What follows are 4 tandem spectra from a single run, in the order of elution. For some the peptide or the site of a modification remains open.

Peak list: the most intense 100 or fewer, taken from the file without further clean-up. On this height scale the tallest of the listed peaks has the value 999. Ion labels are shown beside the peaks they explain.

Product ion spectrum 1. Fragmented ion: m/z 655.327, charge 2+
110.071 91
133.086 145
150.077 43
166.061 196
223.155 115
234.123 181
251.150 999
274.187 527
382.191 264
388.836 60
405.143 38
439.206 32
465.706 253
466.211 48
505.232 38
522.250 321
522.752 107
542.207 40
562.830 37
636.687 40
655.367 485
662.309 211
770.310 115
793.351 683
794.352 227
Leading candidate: no peptide assigned

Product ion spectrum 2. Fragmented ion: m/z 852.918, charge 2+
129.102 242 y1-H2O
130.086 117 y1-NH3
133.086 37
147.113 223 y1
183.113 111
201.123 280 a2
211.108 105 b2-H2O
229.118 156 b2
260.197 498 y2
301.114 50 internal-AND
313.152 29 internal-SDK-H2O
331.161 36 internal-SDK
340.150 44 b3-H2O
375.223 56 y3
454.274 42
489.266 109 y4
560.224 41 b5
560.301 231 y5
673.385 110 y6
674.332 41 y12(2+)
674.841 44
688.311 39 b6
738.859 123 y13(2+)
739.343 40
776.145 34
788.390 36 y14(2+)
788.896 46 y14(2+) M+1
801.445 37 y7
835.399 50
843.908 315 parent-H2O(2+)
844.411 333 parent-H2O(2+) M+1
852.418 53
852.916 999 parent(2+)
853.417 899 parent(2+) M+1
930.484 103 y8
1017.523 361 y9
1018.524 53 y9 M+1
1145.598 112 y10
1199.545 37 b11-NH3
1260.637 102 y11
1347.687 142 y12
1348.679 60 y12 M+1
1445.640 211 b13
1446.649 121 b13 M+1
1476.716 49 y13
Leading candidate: EVESDKSEQIANDIK 99%
Share of listed intensity explained: 94%; Organism: Saccharomyces cerevisiae; Order not fixed by the main ion series: none

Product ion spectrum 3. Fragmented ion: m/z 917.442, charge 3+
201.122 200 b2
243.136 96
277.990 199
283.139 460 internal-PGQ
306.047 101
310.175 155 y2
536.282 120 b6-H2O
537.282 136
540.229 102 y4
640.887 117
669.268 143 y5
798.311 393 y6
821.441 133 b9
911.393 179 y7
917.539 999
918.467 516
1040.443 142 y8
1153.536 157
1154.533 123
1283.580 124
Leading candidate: LSAPGQPGLYIDQQELELEEDDYK 90%
Share of listed intensity explained: 44%; Order not fixed by the main ion series: L1-S2, A3-L9, Y10-L16, Y23-K24

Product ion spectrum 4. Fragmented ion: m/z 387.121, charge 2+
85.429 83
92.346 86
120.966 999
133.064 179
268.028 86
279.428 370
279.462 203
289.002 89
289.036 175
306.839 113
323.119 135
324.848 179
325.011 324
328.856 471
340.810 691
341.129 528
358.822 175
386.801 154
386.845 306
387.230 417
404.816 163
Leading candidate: unknown

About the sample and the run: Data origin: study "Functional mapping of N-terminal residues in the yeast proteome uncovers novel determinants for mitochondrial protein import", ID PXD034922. Sample organism: Saccharomyces cerevisiae. The study tests whether N-terminal acetyltransferases NatA, NatB and NatC bind translating ribosomes that make specific sets of proteins, especially mitochondrial precursors for NatC. Protein A-tagged catalytic subunits (Ard1p, Nat3p, Mak3p) were immunoprecipitated by selective translating ribosome affinity purification, with an untagged strain as control. Co-purified proteins were identified by label-free LC-MS/MS in two independent experiments. The sample: strain: BY4741; material: cells; genotype: ARD1-protein A tagged; treatment: bait Ard1p (NatA); extract: IgG affinity purification of translating ribosomes (sel-TRAP). Digestion was done with trypsin. Spectra from Q Exactive, fragmentation method HCD.